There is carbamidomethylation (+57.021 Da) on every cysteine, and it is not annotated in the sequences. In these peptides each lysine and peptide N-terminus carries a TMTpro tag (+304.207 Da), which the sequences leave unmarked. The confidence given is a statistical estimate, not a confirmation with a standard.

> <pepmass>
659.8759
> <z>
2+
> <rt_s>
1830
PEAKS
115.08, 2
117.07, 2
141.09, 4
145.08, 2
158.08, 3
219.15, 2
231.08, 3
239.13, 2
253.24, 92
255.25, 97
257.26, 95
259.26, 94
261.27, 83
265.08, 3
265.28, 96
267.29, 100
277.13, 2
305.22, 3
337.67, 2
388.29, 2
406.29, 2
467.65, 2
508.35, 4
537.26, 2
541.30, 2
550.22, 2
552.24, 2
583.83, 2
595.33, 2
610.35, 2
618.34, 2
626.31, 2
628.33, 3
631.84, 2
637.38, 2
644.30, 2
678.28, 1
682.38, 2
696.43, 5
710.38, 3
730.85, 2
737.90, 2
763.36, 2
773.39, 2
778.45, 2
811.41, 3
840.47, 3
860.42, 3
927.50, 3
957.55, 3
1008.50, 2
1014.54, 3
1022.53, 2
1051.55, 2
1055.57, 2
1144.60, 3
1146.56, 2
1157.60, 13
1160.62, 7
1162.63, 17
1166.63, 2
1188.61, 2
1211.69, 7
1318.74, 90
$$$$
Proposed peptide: SSGSSTGK
Confidence: 90%
Mods: only the fixed ones; Elemental formula: C42[13C]14H97N11[15N]4O20; Monoisotopic mass: 1317.7385 Da; Precursor mass error: -1.0 ppm; Explained intensity: 12%; Order not fixed by the main ion series: G3-S4, G7-K8
Annotation: [(1318.74, "parent"), (696.43, "y4"), (508.35, "y2"), (811.41, "b6"), (840.47, "y6"), (927.50, "y7"), (710.38, "b5")]

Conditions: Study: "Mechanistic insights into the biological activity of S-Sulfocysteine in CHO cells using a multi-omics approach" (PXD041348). Organism(s): Cricetulus griseus. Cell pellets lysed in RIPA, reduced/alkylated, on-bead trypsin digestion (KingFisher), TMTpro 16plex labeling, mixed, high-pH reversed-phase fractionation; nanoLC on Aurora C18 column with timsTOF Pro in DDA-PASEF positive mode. The protein sample was treated with trypsin for digestion. Analysis was carried out on timsTOF Pro.